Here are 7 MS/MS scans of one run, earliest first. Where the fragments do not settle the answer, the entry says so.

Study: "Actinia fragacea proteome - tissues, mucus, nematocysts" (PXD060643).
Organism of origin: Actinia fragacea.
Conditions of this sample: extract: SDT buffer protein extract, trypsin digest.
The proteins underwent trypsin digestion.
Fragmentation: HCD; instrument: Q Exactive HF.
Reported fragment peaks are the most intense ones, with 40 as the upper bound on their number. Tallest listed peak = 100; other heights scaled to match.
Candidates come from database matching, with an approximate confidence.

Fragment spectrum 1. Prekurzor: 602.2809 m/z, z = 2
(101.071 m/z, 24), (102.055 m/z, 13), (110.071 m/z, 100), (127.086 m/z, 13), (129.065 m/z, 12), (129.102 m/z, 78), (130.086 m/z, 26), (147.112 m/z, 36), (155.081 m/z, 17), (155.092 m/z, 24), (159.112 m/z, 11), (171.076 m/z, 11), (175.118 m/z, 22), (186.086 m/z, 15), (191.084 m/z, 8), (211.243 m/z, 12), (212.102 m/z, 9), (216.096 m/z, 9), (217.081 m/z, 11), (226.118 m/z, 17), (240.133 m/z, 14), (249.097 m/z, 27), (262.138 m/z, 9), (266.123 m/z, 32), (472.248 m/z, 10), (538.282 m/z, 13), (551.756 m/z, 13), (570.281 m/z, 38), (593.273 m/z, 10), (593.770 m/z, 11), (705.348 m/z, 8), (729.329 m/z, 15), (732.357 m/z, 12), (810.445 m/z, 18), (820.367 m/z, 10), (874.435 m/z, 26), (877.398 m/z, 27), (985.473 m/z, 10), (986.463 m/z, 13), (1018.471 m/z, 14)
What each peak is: 175.118 (y1), 705.348 (y7), 820.367 (y8), 877.398 (y9), 551.756 (y11^2), 593.273 (prec-18^2), 593.770 (prec-17^2), 101.071 (Imm-Q)
Best match: TPQGDSTGSTPR (prob. 90%)

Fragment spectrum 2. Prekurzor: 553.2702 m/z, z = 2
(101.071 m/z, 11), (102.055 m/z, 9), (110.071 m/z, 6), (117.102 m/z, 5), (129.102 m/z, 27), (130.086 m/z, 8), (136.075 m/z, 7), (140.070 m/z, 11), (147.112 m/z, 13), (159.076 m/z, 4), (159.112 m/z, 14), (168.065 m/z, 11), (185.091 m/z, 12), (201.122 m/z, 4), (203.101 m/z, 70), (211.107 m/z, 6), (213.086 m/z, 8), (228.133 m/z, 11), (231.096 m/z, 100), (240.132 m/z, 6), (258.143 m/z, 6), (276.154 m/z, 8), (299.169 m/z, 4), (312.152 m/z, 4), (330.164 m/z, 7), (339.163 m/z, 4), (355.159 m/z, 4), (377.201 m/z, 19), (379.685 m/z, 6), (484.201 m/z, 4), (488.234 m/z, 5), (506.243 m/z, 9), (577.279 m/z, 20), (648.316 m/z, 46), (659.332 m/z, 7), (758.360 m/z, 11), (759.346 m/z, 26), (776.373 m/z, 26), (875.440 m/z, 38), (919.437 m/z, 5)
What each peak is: 147.112 (y1), 276.154 (y2), 506.243 (y4), 577.279 (y5), 648.316 (y6), 776.373 (y7), 875.440 (y8), 231.096 (b2), 330.164 (b3), 129.102 (y1-18), 130.086 (y1-17), 258.143 (y2-18), 488.234 (y4-18), 758.360 (y7-18), 759.346 (y7-17), 379.685 (y7-18^2), 213.086 (b2-18), 312.152 (b3-18), 203.101 (a2), 228.133 (internal VQ), 299.169 (internal VQA), 101.071 (Imm-Q), 102.055 (Imm-E)
Best match: TEVQAAE(me)SEK (prob. 35%); alternatively TEVQAAESE(me)K (prob. 20%); alternatively other (prob. 45%)

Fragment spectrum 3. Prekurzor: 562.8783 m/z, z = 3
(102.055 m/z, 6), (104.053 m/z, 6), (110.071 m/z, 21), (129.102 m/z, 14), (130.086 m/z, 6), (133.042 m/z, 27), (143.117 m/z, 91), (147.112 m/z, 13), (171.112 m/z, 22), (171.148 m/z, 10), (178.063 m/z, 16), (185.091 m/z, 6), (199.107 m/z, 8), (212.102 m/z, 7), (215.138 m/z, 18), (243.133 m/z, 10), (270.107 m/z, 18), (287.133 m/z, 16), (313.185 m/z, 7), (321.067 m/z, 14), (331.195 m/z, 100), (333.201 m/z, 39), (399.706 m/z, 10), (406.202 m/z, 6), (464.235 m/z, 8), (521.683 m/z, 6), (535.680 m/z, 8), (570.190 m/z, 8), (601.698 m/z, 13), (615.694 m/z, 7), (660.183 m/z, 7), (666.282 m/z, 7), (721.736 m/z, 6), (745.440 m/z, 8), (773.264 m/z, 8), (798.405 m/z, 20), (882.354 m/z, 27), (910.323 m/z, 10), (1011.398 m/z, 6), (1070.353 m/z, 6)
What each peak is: 287.133 (y3), 171.112 (b2), 270.107 (y3-17), 143.117 (a2), 110.071 (Imm-H), 133.042 (Imm-C(cam))
Best match: AVC(cam)C(cam)SDHIHC(cam)C(cam)PNG (prob. 45%); alternatively other (prob. 55%)

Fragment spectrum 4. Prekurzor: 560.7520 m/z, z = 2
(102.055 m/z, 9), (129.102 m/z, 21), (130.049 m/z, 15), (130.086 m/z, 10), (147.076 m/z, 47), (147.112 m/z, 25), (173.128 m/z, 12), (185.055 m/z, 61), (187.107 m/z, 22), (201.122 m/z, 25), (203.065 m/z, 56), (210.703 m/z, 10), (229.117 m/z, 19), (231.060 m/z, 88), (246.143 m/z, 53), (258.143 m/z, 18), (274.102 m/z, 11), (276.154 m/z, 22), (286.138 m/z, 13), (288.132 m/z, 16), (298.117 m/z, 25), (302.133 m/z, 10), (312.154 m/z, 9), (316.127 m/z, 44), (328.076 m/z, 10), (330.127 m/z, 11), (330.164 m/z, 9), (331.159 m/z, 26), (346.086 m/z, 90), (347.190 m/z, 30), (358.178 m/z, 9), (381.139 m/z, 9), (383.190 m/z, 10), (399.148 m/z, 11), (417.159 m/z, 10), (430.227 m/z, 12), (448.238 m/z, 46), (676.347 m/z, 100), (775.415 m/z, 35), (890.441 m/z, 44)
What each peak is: 147.112 (y1), 276.154 (y2), 347.190 (y3), 448.238 (y4), 676.347 (y6), 775.415 (y7), 890.441 (y8), 231.060 (b2), 346.086 (b3), 129.102 (y1-18), 130.086 (y1-17), 258.143 (y2-18), 330.164 (y3-17), 430.227 (y4-18), 328.076 (b3-18), 203.065 (a2), 201.122 (internal DI-28), 229.117 (internal DI), 302.133 (internal TAE), 330.127 (internal DDV), 102.055 (Imm-E)
Best match: DDDVDITAEK (prob. 99%)
Specificity: one end was not made by the enzyme

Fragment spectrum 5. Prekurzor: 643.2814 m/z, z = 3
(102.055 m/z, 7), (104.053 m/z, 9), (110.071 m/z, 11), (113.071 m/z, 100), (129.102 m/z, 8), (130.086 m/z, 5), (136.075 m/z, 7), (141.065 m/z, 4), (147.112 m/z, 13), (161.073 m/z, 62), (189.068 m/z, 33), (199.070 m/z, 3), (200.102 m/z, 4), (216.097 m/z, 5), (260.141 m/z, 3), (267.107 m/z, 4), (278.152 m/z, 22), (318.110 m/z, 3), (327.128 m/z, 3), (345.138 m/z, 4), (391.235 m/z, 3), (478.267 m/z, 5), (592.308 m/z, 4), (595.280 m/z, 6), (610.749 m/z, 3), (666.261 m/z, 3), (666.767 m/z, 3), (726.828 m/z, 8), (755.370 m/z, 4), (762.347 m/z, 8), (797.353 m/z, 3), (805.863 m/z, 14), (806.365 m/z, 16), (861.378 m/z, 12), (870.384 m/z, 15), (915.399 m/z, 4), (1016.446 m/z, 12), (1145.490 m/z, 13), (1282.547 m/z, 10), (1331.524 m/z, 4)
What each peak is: 147.112 (y1), 278.152 (y2), 391.235 (y3), 478.267 (y4), 592.308 (y5), 755.370 (y6), 915.399 (y7), 1016.446 (y8), 1145.490 (y9), 1282.547 (y10), 726.828 (y12^2), 762.347 (y13^2), 805.863 (y14^2), 870.384 (y15^2), 189.068 (b2), 318.110 (b3), 129.102 (y1-18), 130.086 (y1-17), 260.141 (y2-18), 797.353 (y14-17^2), 861.378 (y15-18^2), 161.073 (a2), 216.097 (internal SAG), 267.107 (internal HE), 345.138 (internal ESAG), 102.055 (Imm-E), 104.053 (Imm-M), 110.071 (Imm-H), 136.075 (Imm-Y), 806.365 (y14^2 iso1)
Best match: GMESAGIHETC(cam)YNSIMK (prob. 99%)
Specificity: one end was not made by the enzyme

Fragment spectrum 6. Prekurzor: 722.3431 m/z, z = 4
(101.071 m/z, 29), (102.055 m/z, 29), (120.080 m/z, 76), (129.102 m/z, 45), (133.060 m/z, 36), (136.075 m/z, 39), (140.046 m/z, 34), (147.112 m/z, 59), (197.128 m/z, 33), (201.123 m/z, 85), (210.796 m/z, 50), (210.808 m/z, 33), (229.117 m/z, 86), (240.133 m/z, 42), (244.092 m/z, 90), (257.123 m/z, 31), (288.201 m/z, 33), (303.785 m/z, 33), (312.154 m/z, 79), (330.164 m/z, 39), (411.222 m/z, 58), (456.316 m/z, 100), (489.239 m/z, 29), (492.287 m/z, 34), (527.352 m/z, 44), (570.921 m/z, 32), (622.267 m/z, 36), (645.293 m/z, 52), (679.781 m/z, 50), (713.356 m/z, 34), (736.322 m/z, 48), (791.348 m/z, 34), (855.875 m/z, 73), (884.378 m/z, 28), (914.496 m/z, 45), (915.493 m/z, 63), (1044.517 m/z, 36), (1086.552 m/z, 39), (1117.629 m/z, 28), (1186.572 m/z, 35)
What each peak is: 489.239 (y4), 884.378 (y7), 622.267 (y10^2), 679.781 (y11^2), 736.322 (y12^2), 1044.517 (b9), 791.348 (y13-18^2), 855.875 (y14-17^2), 240.133 (b2-18), 102.055 (a1), 312.154 (internal IES-18), 330.164 (internal IES), 101.071 (Imm-Q)
Best match: EKIESLNTEIQQLDMDLEEHQGER isolated at M+2 (prob. 75%); alternatively EKIESLNTEIQQ(deam)LDMDLEEHQGER isolated at M+1 (prob. 5%); alternatively EKIESLNTEIQ(deam)QLDMDLEEHQGER isolated at M+1 (prob. 5%); alternatively other (prob. 15%)

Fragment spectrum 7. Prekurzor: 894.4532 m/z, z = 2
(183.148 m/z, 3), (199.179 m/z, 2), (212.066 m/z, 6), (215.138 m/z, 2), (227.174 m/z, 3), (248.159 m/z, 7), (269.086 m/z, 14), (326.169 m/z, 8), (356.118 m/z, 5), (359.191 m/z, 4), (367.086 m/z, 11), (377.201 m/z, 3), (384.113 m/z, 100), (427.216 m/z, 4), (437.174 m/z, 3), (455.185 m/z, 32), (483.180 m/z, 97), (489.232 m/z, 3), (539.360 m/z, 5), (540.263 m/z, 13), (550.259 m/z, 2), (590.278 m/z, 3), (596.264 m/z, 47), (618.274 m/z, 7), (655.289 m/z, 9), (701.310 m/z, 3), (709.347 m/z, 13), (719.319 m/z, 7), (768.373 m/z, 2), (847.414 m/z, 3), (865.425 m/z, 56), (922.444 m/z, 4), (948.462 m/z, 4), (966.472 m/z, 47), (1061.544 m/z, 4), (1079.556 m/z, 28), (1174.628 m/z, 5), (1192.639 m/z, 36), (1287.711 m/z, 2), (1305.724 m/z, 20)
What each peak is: 248.159 (y2), 377.201 (y3), 540.263 (y4), 655.289 (y5), 768.373 (y6), 865.425 (y7), 966.472 (y8), 1079.556 (y9), 1192.639 (y10), 1305.724 (y11), 212.066 (b2), 269.086 (b3), 384.113 (b4), 483.180 (b5), 596.264 (b6), 709.347 (b7), 359.191 (y3-18), 847.414 (y7-18), 948.462 (y8-18), 1061.544 (y9-18), 1174.628 (y10-18), 1287.711 (y11-18), 367.086 (b4-17), 356.118 (a4), 455.185 (a5), 199.179 (internal IL-28), 215.138 (internal LT), 227.174 (internal IL), 326.169 (internal PLD), 427.216 (internal TPLD), 489.232 (internal PLDY), 618.274 (internal PLDYE), 719.319 (internal PLDYET)
Best match: N(-nh3)NGDVILLTPLDYETK (prob. 35%); alternatively NN(-nh3)GDVILLTPLDYETK (prob. 35%); alternatively other (prob. 30%)